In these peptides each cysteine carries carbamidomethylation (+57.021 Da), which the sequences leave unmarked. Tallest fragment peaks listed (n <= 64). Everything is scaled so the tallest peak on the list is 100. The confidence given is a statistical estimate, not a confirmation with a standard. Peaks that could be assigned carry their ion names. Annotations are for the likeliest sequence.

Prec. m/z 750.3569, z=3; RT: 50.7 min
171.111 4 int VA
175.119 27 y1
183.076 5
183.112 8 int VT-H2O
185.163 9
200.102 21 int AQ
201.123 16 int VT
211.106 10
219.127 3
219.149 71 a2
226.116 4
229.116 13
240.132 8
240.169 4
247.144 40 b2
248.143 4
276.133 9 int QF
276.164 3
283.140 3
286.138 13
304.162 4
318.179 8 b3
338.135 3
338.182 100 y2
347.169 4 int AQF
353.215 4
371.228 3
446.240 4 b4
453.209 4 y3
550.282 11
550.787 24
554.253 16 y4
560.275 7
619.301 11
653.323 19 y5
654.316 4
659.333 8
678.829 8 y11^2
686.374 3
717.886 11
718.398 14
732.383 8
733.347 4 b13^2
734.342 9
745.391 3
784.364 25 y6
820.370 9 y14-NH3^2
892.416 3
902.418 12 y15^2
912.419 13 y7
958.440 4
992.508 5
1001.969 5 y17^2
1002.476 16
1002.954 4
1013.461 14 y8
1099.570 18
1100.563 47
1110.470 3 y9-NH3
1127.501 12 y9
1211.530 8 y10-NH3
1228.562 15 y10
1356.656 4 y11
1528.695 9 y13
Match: FVAQFQGDKTNTQMVTDYR (very strong, 99%)
Mods: none | Theoretical neutral mass: 2248.0583 Da | Error: -4.2 ppm | From protein: Uncharacterized protein (DPMN_079866, A0A9D4BIQ5) | Residues: 159-177 | Taxon: Dreissena polymorpha | Residues the ladder does not order: F1-V2, F5-Q6, G7-D8

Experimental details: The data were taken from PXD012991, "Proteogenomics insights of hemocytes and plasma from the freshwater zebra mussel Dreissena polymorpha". The biological source of the sample is Dreissena polymorpha. Digestion protease: trypsin. Data acquired on Q Exactive.